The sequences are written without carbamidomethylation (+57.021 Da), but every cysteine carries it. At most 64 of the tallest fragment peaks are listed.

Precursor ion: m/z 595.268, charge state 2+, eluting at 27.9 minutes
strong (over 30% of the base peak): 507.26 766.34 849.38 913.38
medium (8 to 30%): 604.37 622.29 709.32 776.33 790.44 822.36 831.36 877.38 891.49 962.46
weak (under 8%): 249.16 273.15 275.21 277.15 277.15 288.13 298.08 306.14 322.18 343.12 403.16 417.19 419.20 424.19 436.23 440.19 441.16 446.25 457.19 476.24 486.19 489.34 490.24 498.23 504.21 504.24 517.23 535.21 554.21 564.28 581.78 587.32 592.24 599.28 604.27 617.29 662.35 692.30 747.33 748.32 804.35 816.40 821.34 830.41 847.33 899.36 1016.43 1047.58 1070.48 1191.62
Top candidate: YLM[+15.9949]GSDANFR (high, 99%)
PTMs: oxidation on M3
Matched intensity: 62%
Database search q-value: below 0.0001
Fragment matches:
| m/z | ion |
|---|---|
| 249.16 | a(2) |
| 277.15 | b(2) |
| 322.18 | y(2) |
| 419.20 | y(3)-NH3 |
| 424.19 | b(3) |
| 436.23 | y(3) |
| 457.19 | y(8)++ |
| 490.24 | y(4)-NH3 |
| 504.24 | b(5)-CH4SO |
| 507.26 | y(4) |
| 622.29 | y(5) |
| 692.30 | y(6)-NH3 |
| 709.32 | y(6) |
| 748.32 | y(7)-H2O |
| 766.34 | y(7) |
| 804.35 | b(8)-CH4SO |
| 849.38 | y(8)-CH4SO |
| 913.38 | y(8) |
| 962.46 | y(9)-CH4SO |

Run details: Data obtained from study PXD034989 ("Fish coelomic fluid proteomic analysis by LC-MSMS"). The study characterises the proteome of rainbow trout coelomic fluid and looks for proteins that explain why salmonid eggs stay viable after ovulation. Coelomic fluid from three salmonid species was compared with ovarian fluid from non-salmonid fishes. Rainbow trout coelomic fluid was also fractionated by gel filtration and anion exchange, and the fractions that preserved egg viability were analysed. Enzyme: trypsin. For these measurements the instrument was timsTOF Pro.